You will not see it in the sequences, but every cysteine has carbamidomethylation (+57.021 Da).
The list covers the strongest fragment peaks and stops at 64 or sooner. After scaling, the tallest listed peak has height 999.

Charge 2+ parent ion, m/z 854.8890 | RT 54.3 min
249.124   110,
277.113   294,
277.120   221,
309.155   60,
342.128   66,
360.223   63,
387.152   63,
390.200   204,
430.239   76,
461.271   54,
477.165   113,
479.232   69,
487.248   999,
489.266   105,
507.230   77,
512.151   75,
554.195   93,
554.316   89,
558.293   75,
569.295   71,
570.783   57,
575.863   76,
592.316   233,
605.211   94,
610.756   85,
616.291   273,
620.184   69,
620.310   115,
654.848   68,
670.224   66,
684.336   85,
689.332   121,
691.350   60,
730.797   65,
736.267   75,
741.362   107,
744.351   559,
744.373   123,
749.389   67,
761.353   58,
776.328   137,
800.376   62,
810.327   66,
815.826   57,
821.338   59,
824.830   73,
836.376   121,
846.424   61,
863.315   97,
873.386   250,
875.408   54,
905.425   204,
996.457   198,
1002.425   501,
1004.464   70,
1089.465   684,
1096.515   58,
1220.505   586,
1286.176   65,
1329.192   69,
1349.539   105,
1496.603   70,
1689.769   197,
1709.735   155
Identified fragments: y3 +QDK at 390.200 | y4 +P at 487.248 | y5 +E at 616.291 | y7 +GA at 744.351 | y8 +E at 873.386 | y9 +E at 1002.425 | y10 +S at 1089.465 | y11 +M at 1220.505 | y11++ at 610.756 | y12 +E at 1349.539 | y13 +F at 1496.603 | b3 +VLF at 360.223 | b4 +E at 489.266 | b5 +M at 620.310 | b7 +SE at 836.376 | b6-H2O at 689.332 | a4 at 461.271 | a5 at 592.316 | internal-EMSE at 477.165
Call: VLFEMSEEGAEPQDK
Conf.: near certain
Modifications: none | Calculated mass: 1707.7662 Da | Precursor error: -1.6 ppm | Matched intensity: 56% | Cleavages seen: 10 of 14 | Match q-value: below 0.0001 | From protein: Angiotensinogen (agt, A0A8D0DFR4) | Precursor neutral mass: 1707.763 Da | Order not fixed by the main ion series: V1-L2, G9-A10, Q13-K15

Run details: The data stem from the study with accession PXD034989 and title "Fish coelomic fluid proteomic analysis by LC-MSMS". Enzymatic digestion was performed using trypsin. These spectra were measured on timsTOF Pro.